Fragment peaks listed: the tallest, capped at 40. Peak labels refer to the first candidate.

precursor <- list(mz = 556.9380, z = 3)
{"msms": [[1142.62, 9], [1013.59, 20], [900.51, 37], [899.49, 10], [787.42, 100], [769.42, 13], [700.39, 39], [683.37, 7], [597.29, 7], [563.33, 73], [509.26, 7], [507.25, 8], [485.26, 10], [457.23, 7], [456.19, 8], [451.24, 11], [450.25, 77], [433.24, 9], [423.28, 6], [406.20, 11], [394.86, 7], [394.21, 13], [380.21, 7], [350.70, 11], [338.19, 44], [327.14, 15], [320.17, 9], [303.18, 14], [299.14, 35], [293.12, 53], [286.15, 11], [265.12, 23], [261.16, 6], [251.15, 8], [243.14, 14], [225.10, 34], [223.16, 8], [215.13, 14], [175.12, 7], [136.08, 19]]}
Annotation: 787.42 = y7, 450.25 = y4, 563.33 = y5, 293.12 = int YE, 700.39 = y6, 900.51 = y8, 225.10 = int SH, 265.12 = int YE-CO, 1013.59 = y9, 136.08 = imm Y, 243.14 = int EL, 303.18 = y3, 394.21 = y7++, 769.42 = y7-H2O, 286.15 = y3-NH3, 406.20 = int YEL, 350.70 = y6++, 1142.62 = y10, 251.15 = int HI, 175.12 = y1, 683.37 = y6-NH3, 261.16 = int IF
Best match: EAYYELISHIFAGR
Posterior probability: 99%
Formula: C78H113N19O22 | Precursor mass error: -23.1 ppm | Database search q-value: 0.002 | Source protein: Hexose-6-phosphate dehydrogenase/glucose 1-dehydrogenase (H6PD, A0A671WC99) | Location: 457-470 | Protein's organism: Sparus aurata | Neutral mass: 1667.792 Da

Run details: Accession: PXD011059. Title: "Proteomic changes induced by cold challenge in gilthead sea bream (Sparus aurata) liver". The biological source of the sample is Sparus aurata. The study examines how liver protein abundance in juvenile gilthead sea bream changes when water temperature drops, mimicking winter conditions. Fish in recirculating aquaculture tanks were cooled from 18 °C to 11 °C over 4 weeks, then held at 11 °C for 4 more weeks. Livers were sampled at the start (t0), end of cooling (t1) and end of cold maintenance (t2), pooled in three pools of three fish per time point, and analysed by label-free shotgun proteomics with two technical replicates. Sample conditions: material: liver (pool of three fish); time: t1 (end of 4-week cooling to 11 °C); medium: experimental feed formulation; setting: recirculating aquaculture system tanks; extract: urea/thiourea/CHAPS protein extract, filter-aided tryptic digest. Digestion of the proteins employed trypsin. These spectra were measured on Q-Tof Ultima.